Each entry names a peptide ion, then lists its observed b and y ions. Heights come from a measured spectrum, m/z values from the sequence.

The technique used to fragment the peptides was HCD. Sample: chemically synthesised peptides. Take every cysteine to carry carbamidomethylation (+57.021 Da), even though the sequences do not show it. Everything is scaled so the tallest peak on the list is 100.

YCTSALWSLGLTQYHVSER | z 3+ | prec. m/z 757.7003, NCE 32
175.119	36	y1
324.101	76	b2
391.194	49	y3
425.149	10	b3
490.262	42	y4
510.249	12	y8²⁺
595.302	40	y10²⁺
627.321	69	y5
651.844	27	y11²⁺
695.360	57	y12²⁺
788.399	58	y13²⁺
790.384	54	y6
844.941	26	y14²⁺
918.443	44	y7
923.976	17	y16²⁺
974.500	27	y17²⁺
1019.490	92	y8
1132.575	24	y9
1189.596	100	y10
1302.680	30	y11
1389.712	63	y12
1575.791	15	y13

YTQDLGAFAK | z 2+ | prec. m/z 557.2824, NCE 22
147.113	9	y1
218.150	11	y2
265.118	92	b2
365.218	13	y3
393.177	7	b3
425.227	48	y8²⁺
436.255	7	y4
475.751	43	y9²⁺
493.277	50	y5
508.204	14	b4
606.361	23	y6
621.288	8	b5
678.309	1	b6
721.388	54	y7
749.346	3	b7
849.446	100	y8
896.415	2	b8
950.494	26	y9
967.452	2	b9

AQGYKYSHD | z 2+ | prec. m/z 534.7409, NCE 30
200.103	55	b2
257.124	14	b3
271.104	17	y2
358.136	14	y3
406.682	2	y6²⁺
435.193	22	y7²⁺
468.222	14	b8²⁺
499.222	25	y8²⁺
521.199	22	y4
649.294	19	y5
711.346	2	b6
798.378	8	b7
812.357	9	y6
869.379	100	y7

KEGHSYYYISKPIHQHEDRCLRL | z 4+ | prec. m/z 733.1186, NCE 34
132.102	2	y1
258.145	2	b2
315.166	1	b3
351.664	2	b6²⁺
359.213	4	y5²⁺
416.727	5	y6²⁺
433.196	9	b7²⁺
452.225	5	b4
455.226	6	y10³⁺
492.921	1	y11³⁺
514.727	8	b8²⁺
525.272	10	y12³⁺
539.257	3	b5
549.777	2	y8²⁺
561.318	1	y4
567.970	2	y13³⁺
571.269	2	b9²⁺
613.807	5	y9²⁺
614.785	2	b10²⁺
682.336	19	y10²⁺
689.030	2	y16³⁺
702.321	7	b6
717.419	7	y5
727.359	1	b12²⁺
738.878	7	y11²⁺
743.385	1	y17³⁺
787.404	100	y12²⁺
826.750	2	y19³⁺
832.446	1	y6
851.452	10	y13²⁺
865.384	10	b7
872.436	1	y20³⁺
891.443	3	y21³⁺
894.968	40	y14²⁺
934.457	3	y22³⁺
951.510	9	y15²⁺
1028.447	11	b8
1033.042	7	y16²⁺
1114.573	5	y17²⁺
1141.531	5	b9
1196.105	3	y18²⁺
1228.563	2	b10
1239.621	3	y19²⁺

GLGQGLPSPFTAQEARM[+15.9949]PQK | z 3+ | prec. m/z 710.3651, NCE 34
147.113	5	y1
171.113	40	b2
228.134	18	b3
275.171	2	y2
338.184	6	y5²⁺
356.193	8	b4
372.224	22	y3
413.214	4	b5
502.253	2	y8²⁺
519.260	5	y4
526.298	4	b6
537.772	2	y9²⁺
588.296	7	y10²⁺
661.830	3	y11²⁺
675.361	8	y5
710.356	82	y12²⁺
746.398	13	y6
753.872	20	y13²⁺
802.398	100	y14²⁺
858.941	4	y15²⁺
875.440	8	y7
887.451	13	y16²⁺
979.991	3	y18²⁺
1003.499	12	y8
1074.536	14	y9
1175.584	11	y10
1322.652	5	y11
1419.705	9	y12
1506.737	2	y13
1603.790	3	y14

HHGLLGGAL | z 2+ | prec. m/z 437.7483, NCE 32
132.102	100	y1
203.139	28	y2
223.119	1	b4²⁺
260.160	2	y3
275.125	54	b2
279.661	6	b5²⁺
308.172	43	b6²⁺
317.182	3	y4
332.147	14	b3
336.682	36	b7²⁺
372.201	4	b8²⁺
430.266	1	y5
445.231	44	b4
558.315	20	b5
615.336	9	b6
672.358	90	b7
743.395	44	b8